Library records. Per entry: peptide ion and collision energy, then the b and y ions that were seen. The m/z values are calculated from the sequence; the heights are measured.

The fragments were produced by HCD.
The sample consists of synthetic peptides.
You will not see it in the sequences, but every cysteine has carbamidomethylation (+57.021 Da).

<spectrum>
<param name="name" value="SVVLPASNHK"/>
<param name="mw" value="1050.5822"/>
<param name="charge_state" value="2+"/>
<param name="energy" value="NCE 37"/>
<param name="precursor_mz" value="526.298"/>
<x>187.108 653.337 286.176 327.172 766.421 284.172 485.247 865.489 556.284 398.215 147.113 383.714 399.260</x>
<intensity>999 929 639 300 180 140 120 120 100 50 20 20 10</intensity>
<annotation>"b2" "y6" "b3" "y6 2+" "y7" "y2" "y4" "y8" "y5" "y3" "y1" "y7 2+" "b4"</annotation>
</spectrum>

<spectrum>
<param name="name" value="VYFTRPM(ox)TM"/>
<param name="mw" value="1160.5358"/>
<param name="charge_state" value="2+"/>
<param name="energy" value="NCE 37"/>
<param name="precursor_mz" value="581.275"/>
<x>899.411 752.343 263.139 150.058 1062.475 251.106 495.194 651.295 667.356 911.444 398.141</x>
<intensity>999 489 319 255 213 191 191 106 64 42 21</intensity>
<annotation>"y7" "y6" "b2" "y1" "y8" "y2" "y4" "y5" "b5" "b7" "y3"</annotation>
</spectrum>

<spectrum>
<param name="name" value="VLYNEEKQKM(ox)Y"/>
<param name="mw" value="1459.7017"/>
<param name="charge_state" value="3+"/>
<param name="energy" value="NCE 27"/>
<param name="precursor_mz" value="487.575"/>
<x>624.782 681.324 543.250 213.160 329.117 457.212 566.803 640.321 713.365 748.351 842.408 971.450 1085.493 486.229 585.270</x>
<intensity>999 482 143 125 54 36 36 36 36 36 36 36 36 18 18</intensity>
<annotation>"y9 2+" "y10 2+" "y8 2+" "b2" "y2" "y3" "b9 2+" "b10 2+" "y5" "b6" "y6" "y7" "y8" "y7 2+" "y4"</annotation>
</spectrum>

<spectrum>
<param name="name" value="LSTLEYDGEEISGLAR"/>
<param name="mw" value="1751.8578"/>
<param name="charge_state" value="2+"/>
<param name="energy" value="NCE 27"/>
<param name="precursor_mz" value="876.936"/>
<x>1209.575 1046.511 1338.617 931.484 503.294 745.420 302.171 616.378 416.262 544.298 1451.701 246.156 874.463 175.119 415.255 822.388 776.878 201.123 1552.749 726.354 1137.495 605.291 669.812 359.240 1008.452 1250.579 1639.781 820.394</x>
<intensity>999 689 659 589 370 250 190 170 150 130 130 100 100 70 70 70 60 50 50 40 40 30 30 20 20 20 20 10</intensity>
<annotation>"y11" "y10" "y12" "y9" "y5" "y7" "b3" "y6" "y4" "b5" "y13" "y2" "y8" "y1" "b4" "b7" "y14 2+" "b2" "y14" "y13 2+" "b10" "y11 2+" "y12 2+" "y3" "b9" "b11" "y15" "y15 2+"</annotation>
</spectrum>

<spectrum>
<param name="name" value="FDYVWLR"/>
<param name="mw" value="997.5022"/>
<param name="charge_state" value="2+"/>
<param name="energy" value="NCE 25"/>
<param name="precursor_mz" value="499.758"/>
<x>736.414 474.282 263.103 573.351 851.441 426.166 288.203 368.711 175.119 525.234 711.314</x>
<intensity>999 759 519 480 430 300 100 100 80 60 20</intensity>
<annotation>"y5" "y3" "b2" "y4" "y6" "b3" "y2" "y5 2+" "y1" "b4" "b5"</annotation>
</spectrum>

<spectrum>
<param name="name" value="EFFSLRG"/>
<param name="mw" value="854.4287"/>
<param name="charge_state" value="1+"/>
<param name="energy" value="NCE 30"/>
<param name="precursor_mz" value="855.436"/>
<x>726.393 277.118 780.404 424.187 345.224 511.219 232.140</x>
<intensity>999 949 629 360 250 200 180</intensity>
<annotation>"y6" "b2" "b6" "b3" "y3" "b4" "y2"</annotation>
</spectrum>

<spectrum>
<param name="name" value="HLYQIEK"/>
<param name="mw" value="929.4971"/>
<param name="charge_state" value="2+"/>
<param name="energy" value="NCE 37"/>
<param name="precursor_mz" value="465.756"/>
<x>251.150 542.272 147.113 414.214 389.239 276.155 680.361 655.356 793.445 517.298 271.640</x>
<intensity>999 699 400 350 200 170 170 130 100 60 40</intensity>
<annotation>"b2" "b4" "y1" "b3" "y3" "y2" "y5" "b5" "y6" "y4" "b4 2+"</annotation>
</spectrum>

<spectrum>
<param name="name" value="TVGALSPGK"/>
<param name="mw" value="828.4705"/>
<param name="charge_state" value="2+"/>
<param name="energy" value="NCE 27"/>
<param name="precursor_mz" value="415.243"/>
<x>629.362 301.187 201.123 388.219 501.303 258.145 329.182 572.340 204.134 728.430 147.113 364.719</x>
<intensity>999 420 260 110 50 40 40 40 20 20 10 10</intensity>
<annotation>"y7" "y3" "b2" "y4" "y5" "b3" "b4" "y6" "y2" "y8" "y1" "y8 2+"</annotation>
</spectrum>

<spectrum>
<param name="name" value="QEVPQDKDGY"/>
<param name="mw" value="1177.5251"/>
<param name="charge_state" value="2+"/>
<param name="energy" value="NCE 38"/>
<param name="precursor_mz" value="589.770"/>
<x>822.363 258.108 411.685 597.251 482.225 357.177 182.081 725.310 921.431 239.103 354.130 499.233</x>
<intensity>999 969 599 569 350 340 230 190 120 100 20 20</intensity>
<annotation>"y7" "b2" "y7 2+" "y5" "y4" "b3" "y1" "y6" "y8" "y2" "y3" "b9 2+"</annotation>
</spectrum>

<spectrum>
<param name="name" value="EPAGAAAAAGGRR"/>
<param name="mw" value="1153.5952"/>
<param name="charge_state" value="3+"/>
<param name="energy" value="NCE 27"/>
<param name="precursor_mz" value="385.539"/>
<x>464.757 429.239 365.209 400.728 329.691 294.172 175.119 516.300 258.654 445.263 587.337 513.284 658.374</x>
<intensity>999 829 659 310 210 70 50 40 30 30 30 20 20</intensity>
<annotation>"y11 2+" "y10 2+" "y8 2+" "y9 2+" "y7 2+" "y6 2+" "y1" "y5" "y5 2+" "y4" "y6" "y12 2+" "y7"</annotation>
</spectrum>

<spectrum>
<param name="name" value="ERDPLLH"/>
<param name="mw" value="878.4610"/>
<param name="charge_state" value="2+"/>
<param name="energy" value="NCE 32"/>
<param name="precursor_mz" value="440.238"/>
<x>156.077 724.399 611.315 401.178 269.161 286.151 479.298 498.231</x>
<intensity>999 350 280 230 110 60 60 50</intensity>
<annotation>"y1" "b6" "b5" "b3" "y2" "b2" "y4" "b4"</annotation>
</spectrum>

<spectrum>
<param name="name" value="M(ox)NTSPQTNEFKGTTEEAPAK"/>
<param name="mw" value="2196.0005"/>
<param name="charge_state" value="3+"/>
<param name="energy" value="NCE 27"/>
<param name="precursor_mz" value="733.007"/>
<x>874.429 917.945 968.468 262.086 903.442 1025.490 363.133 315.203 386.240 450.165 711.349 761.873 589.806 147.113 516.272 676.301 825.902 1031.537</x>
<intensity>999 624 479 437 146 146 125 104 83 83 83 83 62 42 42 42 42 42</intensity>
<annotation>"y16 2+" "y17 2+" "y18 2+" "b2" "y9" "y19 2+" "b3" "y3" "y4" "b4" "y13 2+" "y14 2+" "y11 2+" "y1" "y10 2+" "b12 2+" "y15 2+" "y10"</annotation>
</spectrum>

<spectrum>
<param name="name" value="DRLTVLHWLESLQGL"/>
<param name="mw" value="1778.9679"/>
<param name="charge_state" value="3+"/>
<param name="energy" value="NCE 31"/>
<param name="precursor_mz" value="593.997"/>
<x>675.862 189.123 632.346 132.102 511.283 567.825 418.243 796.433 835.478 698.420 732.404 824.944 159.095 317.182 585.336 1021.558 1134.642 1463.801 272.135 486.267 1263.684</x>
<intensity>999 964 776 564 505 447 364 282 282 188 153 129 118 106 71 47 24 24 12 12 12</intensity>
<annotation>"b11 2+" "y2" "b10 2+" "y1" "b8 2+" "b9 2+" "b7 2+" "b13 2+" "b7" "b6" "b12 2+" "b14 2+" "W immonium" "y3" "b5" "b8" "b9" "b12" "b2" "b4" "b10"</annotation>
</spectrum>

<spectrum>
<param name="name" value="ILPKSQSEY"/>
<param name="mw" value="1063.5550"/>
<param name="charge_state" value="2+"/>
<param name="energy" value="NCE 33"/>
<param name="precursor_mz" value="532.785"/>
<x>838.394 182.081 227.175 419.701 741.341 398.156 613.246 951.478 442.248 883.488 311.124 526.214</x>
<intensity>999 350 240 180 90 50 50 30 20 20 10 10</intensity>
<annotation>"y7" "y1" "b2" "y7 2+" "y6" "y3" "y5" "y8" "b8 2+" "b8" "y2" "y4"</annotation>
</spectrum>